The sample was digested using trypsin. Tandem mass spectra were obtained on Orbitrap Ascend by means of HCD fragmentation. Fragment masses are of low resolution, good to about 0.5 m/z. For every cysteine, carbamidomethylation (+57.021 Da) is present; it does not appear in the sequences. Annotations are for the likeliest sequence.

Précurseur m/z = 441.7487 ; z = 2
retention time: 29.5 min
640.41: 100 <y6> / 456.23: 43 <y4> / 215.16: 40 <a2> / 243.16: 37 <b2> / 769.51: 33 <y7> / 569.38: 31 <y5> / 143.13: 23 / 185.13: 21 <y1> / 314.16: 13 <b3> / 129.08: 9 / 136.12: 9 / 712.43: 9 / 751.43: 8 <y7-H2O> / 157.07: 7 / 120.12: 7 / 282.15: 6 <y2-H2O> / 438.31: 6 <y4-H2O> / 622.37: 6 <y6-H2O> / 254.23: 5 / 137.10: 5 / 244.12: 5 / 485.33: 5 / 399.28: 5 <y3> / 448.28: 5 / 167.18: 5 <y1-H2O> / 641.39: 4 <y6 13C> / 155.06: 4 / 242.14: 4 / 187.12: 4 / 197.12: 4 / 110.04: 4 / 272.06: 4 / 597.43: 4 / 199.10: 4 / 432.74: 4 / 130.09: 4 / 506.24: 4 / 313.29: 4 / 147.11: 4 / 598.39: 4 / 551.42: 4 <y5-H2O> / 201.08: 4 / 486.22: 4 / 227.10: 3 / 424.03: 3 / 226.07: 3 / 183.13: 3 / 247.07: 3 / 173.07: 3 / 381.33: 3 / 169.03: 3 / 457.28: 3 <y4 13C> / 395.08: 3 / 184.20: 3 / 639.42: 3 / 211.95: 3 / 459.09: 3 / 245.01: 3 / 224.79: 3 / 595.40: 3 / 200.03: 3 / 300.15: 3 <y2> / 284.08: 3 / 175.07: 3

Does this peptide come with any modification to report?
Yes. Modification entry: a heavy SILAC label on R8.

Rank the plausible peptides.
LEALGVDR(+10) (prob. 0.95); alternatively IEALPPDK (prob. 0.05)

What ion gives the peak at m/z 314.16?
The peak at m/z 314.16 belongs to b3, i.e. the first 3 residues (LEA), charge 1+.

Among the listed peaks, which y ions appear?
y1, y2, y3, y4, y5, y6 and y7.